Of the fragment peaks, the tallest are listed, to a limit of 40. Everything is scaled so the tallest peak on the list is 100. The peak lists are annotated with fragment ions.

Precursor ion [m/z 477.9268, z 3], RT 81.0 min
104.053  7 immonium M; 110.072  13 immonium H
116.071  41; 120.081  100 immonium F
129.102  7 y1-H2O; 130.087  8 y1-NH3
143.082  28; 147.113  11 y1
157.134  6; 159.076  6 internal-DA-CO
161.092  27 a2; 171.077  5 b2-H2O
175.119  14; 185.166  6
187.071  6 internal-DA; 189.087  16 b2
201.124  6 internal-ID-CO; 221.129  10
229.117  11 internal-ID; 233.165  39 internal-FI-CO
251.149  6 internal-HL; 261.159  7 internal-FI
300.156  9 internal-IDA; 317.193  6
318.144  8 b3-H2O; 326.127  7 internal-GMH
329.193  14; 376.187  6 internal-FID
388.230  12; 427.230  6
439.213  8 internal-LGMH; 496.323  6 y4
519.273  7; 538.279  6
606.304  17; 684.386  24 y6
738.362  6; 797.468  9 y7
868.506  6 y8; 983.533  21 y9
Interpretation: STFIDALGMHLVK
Reliability: 99%
PTMs: none
Chemical formula: C65H106N16O18S
Precursor error: -0.4 ppm
Cleavages seen: 7 of 12
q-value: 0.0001
Protein's organism: Myxococcus xanthus

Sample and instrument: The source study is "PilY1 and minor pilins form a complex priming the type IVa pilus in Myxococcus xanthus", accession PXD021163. Sample: Myxococcus xanthus DK 1622. Recorded for this sample: strain: DK1622 derivative. Proteolytic enzyme: trypsin. Instrument = Q Exactive.